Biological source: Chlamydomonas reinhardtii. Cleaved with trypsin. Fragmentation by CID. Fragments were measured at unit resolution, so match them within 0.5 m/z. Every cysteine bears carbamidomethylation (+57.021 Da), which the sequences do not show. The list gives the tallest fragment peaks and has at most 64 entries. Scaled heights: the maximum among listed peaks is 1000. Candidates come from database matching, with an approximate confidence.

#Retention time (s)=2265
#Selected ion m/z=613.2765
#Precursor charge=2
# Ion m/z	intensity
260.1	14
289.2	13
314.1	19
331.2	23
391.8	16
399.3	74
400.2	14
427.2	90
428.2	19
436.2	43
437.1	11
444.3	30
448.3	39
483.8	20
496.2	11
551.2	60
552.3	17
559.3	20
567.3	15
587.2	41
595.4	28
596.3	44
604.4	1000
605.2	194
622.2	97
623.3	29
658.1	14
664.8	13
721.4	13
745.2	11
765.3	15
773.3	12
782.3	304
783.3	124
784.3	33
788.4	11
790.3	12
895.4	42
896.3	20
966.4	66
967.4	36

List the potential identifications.
QMAICADFNR, probability 99%

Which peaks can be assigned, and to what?
289.2 → y2
331.2 → b3
427.2 → b4-NH3
428.2 → b4-NH3+i
436.2 → y3
437.1 → y3+i
444.3 → b4
448.3 → y7²⁺
551.2 → y4
552.3 → y4+i
587.2 → b5-NH3
604.4 → precursor-H2O²⁺
622.2 → y5
623.3 → y5+i
782.3 → y6
783.3 → y6+i
790.3 → b7
895.4 → y7
896.3 → y7+i
966.4 → y8
967.4 → y8+i

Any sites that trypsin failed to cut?
The peptide contains none.